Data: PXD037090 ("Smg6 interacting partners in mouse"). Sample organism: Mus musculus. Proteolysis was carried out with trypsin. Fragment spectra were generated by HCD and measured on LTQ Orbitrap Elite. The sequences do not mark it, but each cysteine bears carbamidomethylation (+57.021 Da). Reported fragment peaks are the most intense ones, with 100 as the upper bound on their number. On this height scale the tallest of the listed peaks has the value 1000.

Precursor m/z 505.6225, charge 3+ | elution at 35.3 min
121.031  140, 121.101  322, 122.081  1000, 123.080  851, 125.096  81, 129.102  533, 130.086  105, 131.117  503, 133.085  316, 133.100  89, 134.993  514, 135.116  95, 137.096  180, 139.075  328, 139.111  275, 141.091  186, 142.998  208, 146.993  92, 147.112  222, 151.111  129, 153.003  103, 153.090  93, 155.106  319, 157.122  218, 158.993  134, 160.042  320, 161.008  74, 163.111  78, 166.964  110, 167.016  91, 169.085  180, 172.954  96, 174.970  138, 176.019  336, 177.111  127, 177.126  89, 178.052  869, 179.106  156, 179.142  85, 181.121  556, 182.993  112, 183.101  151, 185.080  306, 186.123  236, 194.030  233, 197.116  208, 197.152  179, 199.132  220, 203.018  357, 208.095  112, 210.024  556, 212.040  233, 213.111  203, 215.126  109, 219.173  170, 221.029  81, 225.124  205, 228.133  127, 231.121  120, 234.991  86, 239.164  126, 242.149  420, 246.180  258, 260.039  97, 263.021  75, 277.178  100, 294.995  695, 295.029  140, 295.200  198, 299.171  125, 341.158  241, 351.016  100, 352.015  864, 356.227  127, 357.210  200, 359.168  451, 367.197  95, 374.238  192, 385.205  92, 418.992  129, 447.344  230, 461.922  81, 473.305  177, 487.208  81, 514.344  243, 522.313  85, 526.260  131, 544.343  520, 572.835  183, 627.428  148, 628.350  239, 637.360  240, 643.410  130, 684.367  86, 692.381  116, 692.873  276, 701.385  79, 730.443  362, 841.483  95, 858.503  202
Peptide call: LQETGKQSVAVQVK
Probability: 99%
Chemical formula: C65H115N19O22; Calculated mass: 1513.8464 Da; Error: -0.5 ppm; Intensity explained: 21%; Bonds covered: 12 of 13; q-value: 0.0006; Protein: Isoform 3 of Nonsense-mediated mRNA decay factor SMG7 (Smg7, Q5RJH6-3); Position in protein: 600-613; Species: Mus musculus; Residues the ladder does not order: G5-K6
Fragment annotation:
| m/z | ion |
|---|---|
| 147.11 | y1 |
| 246.18 | y2 |
| 374.24 | y3 |
| 473.31 | y4 |
| 544.34 | y5 |
| 643.41 | y6 |
| 730.44 | y7 |
| 858.50 | y8 |
| 522.31 | y10^2 |
| 572.84 | y11^2 |
| 637.36 | y12^2 |
| 701.39 | y13^2 |
| 242.15 | b2 |
| 129.10 | y1-H2O |
| 130.09 | y1-NH3 |
| 356.23 | y3-H2O |
| 357.21 | y3-NH3 |
| 628.35 | y12-H2O^2 |
| 692.38 | y13-H2O^2 |
| 692.87 | y13-NH3^2 |
| 225.12 | b2-NH3 |